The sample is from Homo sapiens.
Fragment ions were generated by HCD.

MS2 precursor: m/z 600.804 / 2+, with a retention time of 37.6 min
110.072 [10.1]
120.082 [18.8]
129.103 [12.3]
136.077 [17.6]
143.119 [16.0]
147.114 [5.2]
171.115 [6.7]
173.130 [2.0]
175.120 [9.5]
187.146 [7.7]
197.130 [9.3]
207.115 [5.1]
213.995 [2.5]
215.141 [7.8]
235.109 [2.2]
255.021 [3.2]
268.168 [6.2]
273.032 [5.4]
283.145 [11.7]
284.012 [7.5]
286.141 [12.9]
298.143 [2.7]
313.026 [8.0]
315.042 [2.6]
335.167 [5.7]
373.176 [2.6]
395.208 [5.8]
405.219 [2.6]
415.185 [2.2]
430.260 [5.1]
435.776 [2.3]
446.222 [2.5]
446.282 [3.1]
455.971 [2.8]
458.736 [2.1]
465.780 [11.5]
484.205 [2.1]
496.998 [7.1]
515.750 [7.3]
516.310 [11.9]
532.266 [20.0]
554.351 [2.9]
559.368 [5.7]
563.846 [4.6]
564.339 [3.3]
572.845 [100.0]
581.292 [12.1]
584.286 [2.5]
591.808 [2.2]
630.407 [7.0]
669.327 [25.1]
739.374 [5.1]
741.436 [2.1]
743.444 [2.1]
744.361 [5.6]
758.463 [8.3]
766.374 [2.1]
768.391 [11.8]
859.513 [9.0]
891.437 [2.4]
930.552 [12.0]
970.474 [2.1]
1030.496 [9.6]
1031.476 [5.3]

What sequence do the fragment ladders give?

For the precursor at m/z 600.804 in charge state 2+, the neutral mass is 1199.593 Da.

y series, C-terminal residue first, counted from water plus a proton (19.018):
y1 175.120: +156.102 = R
y3 395.208: +220.088 = a gap that fits G + Y (order open)
y(n) 768.391: +373.183 = a stretch of undetermined residues
y(n) 1030.496: +262.105 = a gap that fits D + F (order open)
Gap from the last y ion to MH+: 170.10 = a gap that fits A + V, or G + L/I (order open)

b series, N-terminal residue first, counted from a proton (1.007):
b2 171.115: +170.108 = a gap that fits A + V, or G + L/I (order open)
b3 286.141: +115.026 = D
b5 532.266: +246.125 = a gap that fits F + V (order open)
b6 669.327: +137.061 = H

Joining the ladders at b 286.141 and y 768.391: 147.08 = F
Joining the ladders at b 532.266 and y 768.391: 99.05 = V
Joining the ladders at b 669.327 and y 395.208: 137.07 = H

These singly charged ions give only part of the sequence: <170.108>DFVHH<220.088>R.

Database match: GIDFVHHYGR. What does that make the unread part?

Gap 170.108 -> GI (170.106)
Gap 220.088 -> YG (220.085)
Whole peptide: calculated 1199.584 Da, measured 1199.593.

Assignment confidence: near certain
Peak labels: H immonium = 110.072; F immonium = 120.082; Y immonium = 136.077; a2+ = 143.119; b2+ = 171.115; y1+ = 175.120; b3+ = 286.141; b6++ = 335.167; y3+ = 395.208; y8++ = 515.750; b5+ = 532.266; p-H2O++ = 591.808; b6+ = 669.327; y6+ = 768.391; y8+ = 1030.496